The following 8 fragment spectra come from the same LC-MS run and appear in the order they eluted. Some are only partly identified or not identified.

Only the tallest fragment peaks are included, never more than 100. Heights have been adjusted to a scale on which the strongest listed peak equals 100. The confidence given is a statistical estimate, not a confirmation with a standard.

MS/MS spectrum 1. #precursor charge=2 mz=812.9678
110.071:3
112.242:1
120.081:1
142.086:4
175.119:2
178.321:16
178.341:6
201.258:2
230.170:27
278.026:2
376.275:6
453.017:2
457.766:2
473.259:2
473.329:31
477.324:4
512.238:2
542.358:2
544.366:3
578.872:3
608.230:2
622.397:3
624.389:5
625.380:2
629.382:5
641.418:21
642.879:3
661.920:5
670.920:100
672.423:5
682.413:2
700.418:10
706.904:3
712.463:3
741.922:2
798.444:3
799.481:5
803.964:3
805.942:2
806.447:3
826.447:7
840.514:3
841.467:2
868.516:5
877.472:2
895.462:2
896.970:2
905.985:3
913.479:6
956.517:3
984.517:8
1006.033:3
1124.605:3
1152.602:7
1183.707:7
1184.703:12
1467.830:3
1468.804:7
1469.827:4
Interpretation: [TMT6plex]-PDPSK[Lactyl]SAPAPK[TMT6plex] 75%; else other 25%
Assigned peaks: 376.275 [y1]; 473.329 [y2]; 544.366 [y3]; 641.418 [y4]; 712.463 [y5]; 799.481 [y6]; 826.447 [b5]; 913.479 [b6]; 984.517 [b7]; 1152.602 [b9]; 624.389 [y4-NH3]; 895.462 [b6-H2O]; 956.517 [a7]; 803.964 [precursor-H2O^2+]; 230.170 [whole tag]

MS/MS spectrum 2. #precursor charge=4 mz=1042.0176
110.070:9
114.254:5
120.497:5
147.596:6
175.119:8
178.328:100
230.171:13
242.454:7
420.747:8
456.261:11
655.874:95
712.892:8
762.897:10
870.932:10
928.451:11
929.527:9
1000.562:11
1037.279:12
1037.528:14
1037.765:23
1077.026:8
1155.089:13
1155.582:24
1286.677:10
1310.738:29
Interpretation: [TMT6plex]-QLSQATAAATNHTTDN[Deamidated]GVGPEEESVDPNQYYK[TMT6plex]IR isolated at M+1 90%
Theoretical neutral mass: 4163.0449 Da
From protein: Lysine--tRNA ligase (KARS1, Q15046)
Protein positions: 47-80
Taxon: Homo sapiens
Assigned peaks: 175.119 [y1]; 1310.738 [y8]; 655.874 [y8^2+]; 1077.026 [y16^2+]; 1155.089 [y18^2+]; 929.527 [b7]; 1000.562 [b8]; 1286.677 [b11]; 762.897 [b13^2+]; 870.932 [b15^2+]; 928.451 [b16^2+]; 1037.279 [precursor-H2O^4+]; 1037.528 [precursor-NH3^4+]; 110.070 [imm. H]; 230.171 [whole tag]; 1155.582 [y18^2+ M+1]

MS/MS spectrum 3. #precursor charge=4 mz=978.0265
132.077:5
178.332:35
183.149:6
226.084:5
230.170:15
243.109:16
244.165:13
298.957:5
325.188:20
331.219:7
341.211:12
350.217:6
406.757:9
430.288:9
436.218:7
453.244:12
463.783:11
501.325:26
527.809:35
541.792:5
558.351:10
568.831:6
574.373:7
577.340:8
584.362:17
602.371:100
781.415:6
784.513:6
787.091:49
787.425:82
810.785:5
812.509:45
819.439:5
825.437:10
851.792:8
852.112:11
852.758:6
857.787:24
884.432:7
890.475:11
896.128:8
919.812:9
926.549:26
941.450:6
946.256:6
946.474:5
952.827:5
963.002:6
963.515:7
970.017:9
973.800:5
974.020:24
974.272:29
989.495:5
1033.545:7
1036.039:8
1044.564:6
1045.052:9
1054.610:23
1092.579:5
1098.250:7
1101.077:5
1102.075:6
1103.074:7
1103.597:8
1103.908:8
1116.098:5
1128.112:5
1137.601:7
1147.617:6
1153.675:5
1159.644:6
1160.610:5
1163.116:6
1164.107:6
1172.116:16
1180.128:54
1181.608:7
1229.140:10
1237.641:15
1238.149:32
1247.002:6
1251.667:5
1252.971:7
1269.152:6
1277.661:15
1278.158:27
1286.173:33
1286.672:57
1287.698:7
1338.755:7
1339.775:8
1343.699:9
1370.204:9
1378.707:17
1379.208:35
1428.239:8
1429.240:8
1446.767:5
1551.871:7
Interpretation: [TMT6plex]-TVATPLNQVANPN[Deamidated]SAIFGGARPREEVVQK[TMT6plex]EQE 85%; else other 15%
Theoretical neutral mass: 3908.0798 Da
From protein: Eukaryotic translation initiation factor 4H (EIF4H, Q15056)
Protein positions: 217-248
Taxon: Homo sapiens
Assigned peaks: 890.475 [y5]; 1044.564 [y16^2+]; 1180.128 [y19^2+]; 787.091 [y19^3+]; 1237.641 [y20^2+]; 825.437 [y20^3+]; 1286.173 [y21^2+]; 857.787 [y21^3+]; 1378.707 [y23^2+]; 1428.239 [y24^2+]; 1160.610 [y30^3+]; 331.219 [b1]; 430.288 [b2]; 501.325 [b3]; 602.371 [b4]; 812.509 [b6]; 926.549 [b7]; 1054.610 [b8]; 1153.675 [b9]; 1338.755 [b11]; 1036.039 [y16-NH3^2+]; 1092.579 [y17-NH3^2+]; 1128.112 [y18-NH3^2+]; 1229.140 [y20-NH3^2+]; 1277.661 [y21-NH3^2+]; 1370.204 [y23-NH3^2+]; 584.362 [b4-H2O]; 574.373 [a4]; 784.513 [a6]; 325.188 [int PLN]; 453.244 [int PLNQ]; 230.170 [whole tag]; 787.425 [y19^3+ M+1]; 1238.149 [y20^2+ M+1]; 1278.158 [y21-NH3^2+ M+1]; 1286.672 [y21^2+ M+1]; 1379.208 [y23^2+ M+1]

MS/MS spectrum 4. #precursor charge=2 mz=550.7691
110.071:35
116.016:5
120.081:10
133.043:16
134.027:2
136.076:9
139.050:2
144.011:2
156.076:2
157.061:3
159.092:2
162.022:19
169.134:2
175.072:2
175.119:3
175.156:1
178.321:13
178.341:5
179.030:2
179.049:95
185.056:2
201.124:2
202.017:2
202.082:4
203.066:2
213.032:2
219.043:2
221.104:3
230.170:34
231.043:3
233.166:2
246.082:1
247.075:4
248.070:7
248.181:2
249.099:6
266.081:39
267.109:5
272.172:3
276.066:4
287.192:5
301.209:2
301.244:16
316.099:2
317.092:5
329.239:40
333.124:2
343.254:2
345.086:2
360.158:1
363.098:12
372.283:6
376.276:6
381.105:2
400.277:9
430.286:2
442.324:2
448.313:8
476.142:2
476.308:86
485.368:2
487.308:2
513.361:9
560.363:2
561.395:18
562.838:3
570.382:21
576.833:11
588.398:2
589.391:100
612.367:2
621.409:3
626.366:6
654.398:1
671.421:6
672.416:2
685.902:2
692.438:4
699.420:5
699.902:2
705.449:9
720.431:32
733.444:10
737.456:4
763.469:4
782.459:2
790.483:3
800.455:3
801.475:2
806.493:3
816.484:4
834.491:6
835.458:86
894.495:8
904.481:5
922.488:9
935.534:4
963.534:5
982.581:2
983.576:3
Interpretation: [TMT6plex]-VFIMDSC[Carbamidomethyl] 98%
Theoretical neutral mass: 1099.5245 Da
Assigned peaks: 179.049 [y1]; 266.081 [y2]; 381.105 [y3]; 329.239 [b1]; 476.308 [b2]; 589.391 [b3]; 720.431 [b4]; 835.458 [b5]; 922.488 [b6]; 248.070 [y2-H2O]; 363.098 [y3-H2O]; 904.481 [b6-H2O]; 301.244 [a1]; 448.313 [a2]; 561.395 [a3]; 692.438 [a4]; 894.495 [a6]; 175.072 [int DS-CO]; 185.056 [int DS-H2O]; 203.066 [int DS]; 247.075 [int MD]; 360.158 [int IMD]; 120.081 [imm. F]; 133.043 [imm. C(cam)]; 230.170 [whole tag]

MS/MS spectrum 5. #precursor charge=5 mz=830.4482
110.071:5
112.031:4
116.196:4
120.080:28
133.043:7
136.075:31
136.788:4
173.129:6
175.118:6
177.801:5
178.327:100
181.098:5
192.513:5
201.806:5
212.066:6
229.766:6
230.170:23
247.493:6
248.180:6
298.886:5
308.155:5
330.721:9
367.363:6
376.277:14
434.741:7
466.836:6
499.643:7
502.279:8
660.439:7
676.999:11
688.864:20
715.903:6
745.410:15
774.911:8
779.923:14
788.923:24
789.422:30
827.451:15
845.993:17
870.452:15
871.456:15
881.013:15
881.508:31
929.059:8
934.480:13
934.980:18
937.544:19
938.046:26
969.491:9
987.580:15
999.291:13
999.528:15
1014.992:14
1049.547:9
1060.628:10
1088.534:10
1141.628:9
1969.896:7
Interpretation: [TMT6plex]-GFYNRPLSPDLSYQC[Carbamidomethyl]FVLASLK[TMT6plex]EPMDQK[TMT6plex]R isolated at M+1 90%
Theoretical neutral mass: 4146.2003 Da
From protein: Receptor-type tyrosine-protein phosphatase F (PTPRF, P10586)
Protein positions: 1208-1236
Taxon: Homo sapiens
Assigned peaks: 175.118 [y1]; 660.439 [y3]; 330.721 [y3^2+]; 502.279 [y6^2+]; 881.013 [y11^2+]; 937.544 [y12^2+]; 1060.628 [y14^2+]; 688.864 [b10^2+]; 745.410 [b11^2+]; 788.923 [b12^2+]; 870.452 [b13^2+]; 934.480 [b14^2+]; 779.923 [b12-H2O^2+]; 120.080 [imm. F]; 133.043 [imm. C(cam)]; 136.075 [imm. Y]; 230.170 [whole tag]; 789.422 [b12^2+ M+1]; 881.508 [y11^2+ M+1]; 934.980 [b14^2+ M+1]; 938.046 [y12^2+ M+1]

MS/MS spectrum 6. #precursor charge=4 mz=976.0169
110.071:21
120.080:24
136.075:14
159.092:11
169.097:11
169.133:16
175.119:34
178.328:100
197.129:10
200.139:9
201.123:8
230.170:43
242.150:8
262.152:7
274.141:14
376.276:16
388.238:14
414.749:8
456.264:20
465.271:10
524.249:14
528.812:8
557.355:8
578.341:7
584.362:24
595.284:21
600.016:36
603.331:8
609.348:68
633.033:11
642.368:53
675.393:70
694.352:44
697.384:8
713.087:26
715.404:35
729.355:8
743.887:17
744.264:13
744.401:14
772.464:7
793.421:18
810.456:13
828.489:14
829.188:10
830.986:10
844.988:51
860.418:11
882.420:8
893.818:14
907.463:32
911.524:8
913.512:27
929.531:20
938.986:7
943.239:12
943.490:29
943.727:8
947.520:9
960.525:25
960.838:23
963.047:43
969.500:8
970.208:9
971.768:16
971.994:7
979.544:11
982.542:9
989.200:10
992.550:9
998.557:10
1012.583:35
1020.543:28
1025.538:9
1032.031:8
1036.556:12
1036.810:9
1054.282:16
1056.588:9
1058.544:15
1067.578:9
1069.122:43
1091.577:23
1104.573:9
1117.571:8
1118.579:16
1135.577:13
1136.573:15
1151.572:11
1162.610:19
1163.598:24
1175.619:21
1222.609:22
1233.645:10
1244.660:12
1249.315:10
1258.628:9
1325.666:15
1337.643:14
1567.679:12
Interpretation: [TMT6plex]-SAPVMLTLSDSK[TMT6plex]HVVLPVDDDSDLNVVASFDR isolated at M+1 99%
Theoretical neutral mass: 3899.0392 Da
From protein: Retinoblastoma-binding protein 5 (RBBP5, Q15291)
Protein positions: 130-161
Taxon: Homo sapiens
Assigned peaks: 175.119 [y1]; 524.249 [y4]; 595.284 [y5]; 694.352 [y6]; 793.421 [y7]; 907.463 [y8]; 1020.543 [y9]; 1135.577 [y10]; 1222.609 [y11]; 1337.643 [y12]; 1567.679 [y14]; 882.420 [y16^2+]; 388.238 [b2]; 584.362 [b4]; 715.404 [b5]; 828.489 [b6]; 929.531 [b7]; 1244.660 [b10]; 844.988 [b12^2+]; 913.512 [b13^2+]; 609.348 [b13^3+]; 963.047 [b14^2+]; 642.368 [b14^3+]; 1012.583 [b15^2+]; 675.393 [b15^3+]; 1069.122 [b16^2+]; 713.087 [b16^3+]; 960.838 [b23^3+]; 1036.556 [b25^3+]; 1117.571 [y10-H2O]; 697.384 [b5-H2O]; 911.524 [b7-H2O]; 169.097 [int AP]; 169.133 [int PV-CO]; 197.129 [int PV]; 201.123 [int LS]; 110.071 [imm. H]; 120.080 [imm. F]; 230.170 [whole tag]; 1118.579 [y10-H2O M+1]; 1136.573 [y10 M+1]

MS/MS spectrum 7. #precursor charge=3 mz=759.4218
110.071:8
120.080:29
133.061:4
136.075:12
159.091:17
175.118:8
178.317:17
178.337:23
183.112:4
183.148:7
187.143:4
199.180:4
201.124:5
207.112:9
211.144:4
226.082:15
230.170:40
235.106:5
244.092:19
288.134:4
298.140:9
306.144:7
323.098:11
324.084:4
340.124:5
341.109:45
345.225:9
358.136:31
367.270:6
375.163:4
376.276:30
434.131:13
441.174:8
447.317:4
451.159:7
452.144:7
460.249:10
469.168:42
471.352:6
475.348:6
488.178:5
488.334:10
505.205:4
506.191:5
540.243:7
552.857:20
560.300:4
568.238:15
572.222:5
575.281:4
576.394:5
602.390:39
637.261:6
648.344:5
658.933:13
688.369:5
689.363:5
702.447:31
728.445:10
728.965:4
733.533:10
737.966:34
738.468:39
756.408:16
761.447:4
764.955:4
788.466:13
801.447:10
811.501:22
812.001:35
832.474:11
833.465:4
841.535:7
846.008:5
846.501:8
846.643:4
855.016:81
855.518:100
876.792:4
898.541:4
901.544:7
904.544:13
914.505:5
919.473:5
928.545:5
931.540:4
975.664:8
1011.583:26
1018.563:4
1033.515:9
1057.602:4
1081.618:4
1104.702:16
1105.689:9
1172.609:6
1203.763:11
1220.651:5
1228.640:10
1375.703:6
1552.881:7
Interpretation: K[TMT6plex]LMWLFGC[Carbamidomethyl]PLLLDDVAR 98%
Theoretical neutral mass: 2275.2424 Da
From protein: Phosphoribosylformylglycinamidine synthase (PFAS, O15067)
Protein positions: 59-75
Taxon: Homo sapiens
Assigned peaks: 175.118 [y1]; 345.225 [y3]; 460.249 [y4]; 575.281 [y5]; 688.369 [y6]; 801.447 [y7]; 1011.583 [y9]; 1228.640 [y11]; 1375.703 [y12]; 471.352 [b2]; 602.390 [b3]; 788.466 [b4]; 901.544 [b5]; 120.080 [imm. F]; 159.091 [imm. W]; 230.170 [whole tag]

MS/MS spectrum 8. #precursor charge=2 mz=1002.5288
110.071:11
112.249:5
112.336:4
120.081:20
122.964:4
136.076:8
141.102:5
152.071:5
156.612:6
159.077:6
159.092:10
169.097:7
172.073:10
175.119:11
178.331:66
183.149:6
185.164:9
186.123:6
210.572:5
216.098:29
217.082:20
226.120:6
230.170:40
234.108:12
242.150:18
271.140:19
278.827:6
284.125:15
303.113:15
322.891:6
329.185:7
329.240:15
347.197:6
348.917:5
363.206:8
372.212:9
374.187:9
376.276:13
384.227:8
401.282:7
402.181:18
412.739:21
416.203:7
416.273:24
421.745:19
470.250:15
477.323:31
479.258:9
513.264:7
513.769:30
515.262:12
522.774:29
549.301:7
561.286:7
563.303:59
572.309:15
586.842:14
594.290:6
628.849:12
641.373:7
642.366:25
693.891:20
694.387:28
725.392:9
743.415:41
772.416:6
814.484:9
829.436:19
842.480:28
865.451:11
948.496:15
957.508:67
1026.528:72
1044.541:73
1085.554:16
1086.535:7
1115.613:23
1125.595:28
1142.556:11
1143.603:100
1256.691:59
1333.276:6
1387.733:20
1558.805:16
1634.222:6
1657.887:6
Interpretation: [TMT6plex]-VSPETVDSVIMGNVLQS 99%
Theoretical neutral mass: 2003.0448 Da
From protein: 3-ketoacyl-CoA thiolase, mitochondrial (ACAA2, P42765)
Protein positions: 46-62
Taxon: Homo sapiens
Assigned peaks: 234.108 [y2]; 347.197 [y3]; 329.240 [b1]; 416.273 [b2]; 642.366 [b4]; 743.415 [b5]; 842.480 [b6]; 957.508 [b7]; 1044.541 [b8]; 1143.603 [b9]; 1256.691 [b10]; 1387.733 [b11]; 1558.805 [b13]; 216.098 [y2-H2O]; 217.082 [y2-NH3]; 329.185 [y3-H2O]; 1026.528 [b8-H2O]; 1125.595 [b9-H2O]; 814.484 [a6]; 1115.613 [a9]; 172.073 [int GN]; 242.150 [int LQ]; 271.140 [int GNV]; 303.113 [int MGN]; 384.227 [int GNVL]; 402.181 [int MGNV]; 230.170 [whole tag]

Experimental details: The sample was taken from Homo sapiens. Sample conditions: material: cultured cells. Protein cleavage by trypsin. Precursors were fragmented using HCD; instrument: Orbitrap Fusion Lumos.